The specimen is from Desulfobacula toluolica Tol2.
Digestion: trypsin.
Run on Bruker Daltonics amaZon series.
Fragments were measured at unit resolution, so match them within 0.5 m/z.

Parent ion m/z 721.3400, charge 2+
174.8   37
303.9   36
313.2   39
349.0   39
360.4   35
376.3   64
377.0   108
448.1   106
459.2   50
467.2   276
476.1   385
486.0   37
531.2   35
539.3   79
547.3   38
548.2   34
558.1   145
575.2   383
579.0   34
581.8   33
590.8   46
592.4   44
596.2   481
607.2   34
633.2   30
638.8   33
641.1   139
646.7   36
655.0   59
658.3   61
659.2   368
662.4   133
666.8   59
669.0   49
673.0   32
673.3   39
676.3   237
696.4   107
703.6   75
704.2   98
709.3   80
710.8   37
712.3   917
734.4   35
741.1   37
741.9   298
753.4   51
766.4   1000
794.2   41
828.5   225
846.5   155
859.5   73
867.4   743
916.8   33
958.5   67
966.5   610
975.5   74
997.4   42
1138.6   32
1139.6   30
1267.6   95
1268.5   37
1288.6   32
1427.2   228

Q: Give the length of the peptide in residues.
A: Its length is 12 residues.

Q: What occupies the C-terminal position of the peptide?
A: Arginine (R)

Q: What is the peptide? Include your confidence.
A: {"FDNVVTGLEYER": "confident"}

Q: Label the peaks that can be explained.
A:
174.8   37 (none)
303.9   36 (none)
313.2   39 (none)
349.0   39 (none)
360.4   35 (none)
376.3   64 (none)
377.0   108 (b3)
448.1   106 (a4)
459.2   50 (b4-17)
467.2   276 (y3)
476.1   385 (b4)
486.0   37 (none)
531.2   35 (none)
539.3   79 (none)
547.3   38 (a5)
548.2   34 (none)
558.1   145 (b5-17)
575.2   383 (b5)
579.0   34 (none)
581.8   33 (none)
590.8   46 (none)
592.4   44 (none)
596.2   481 (y4)
607.2   34 (none)
633.2   30 (none)
638.8   33 (none)
641.1   139 (none)
646.7   36 (none)
655.0   59 (none)
658.3   61 (b6-18)
659.2   368 (b6-17)
662.4   133 (none)
666.8   59 (none)
669.0   49 (none)
673.0   32 (none)
673.3   39 (none)
676.3   237 (b6)
696.4   107 (none)
703.6   75 (none)
704.2   98 (none)
709.3   80 (y5)
710.8   37 (none)
712.3   917 (p-18^2+)
734.4   35 (none)
741.1   37 (none)
741.9   298 (none)
753.4   51 (none)
766.4   1000 (y6)
794.2   41 (none)
828.5   225 (b8-18)
846.5   155 (b8)
859.5   73 (none)
867.4   743 (y7)
916.8   33 (none)
958.5   67 (b9-17)
966.5   610 (y8)
975.5   74 (b9)
997.4   42 (none)
1138.6   32 (b10)
1139.6   30 (none)
1267.6   95 (b11)
1268.5   37 (b11 13C)
1288.6   32 (none)
1427.2   228 (none)

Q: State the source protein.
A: HdlA7: heterodisulfide reductase-like protein, iron-sulfur subunit (hdlA7, K0NPG0), residues 222 to 233.

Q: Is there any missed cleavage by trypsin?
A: Zero.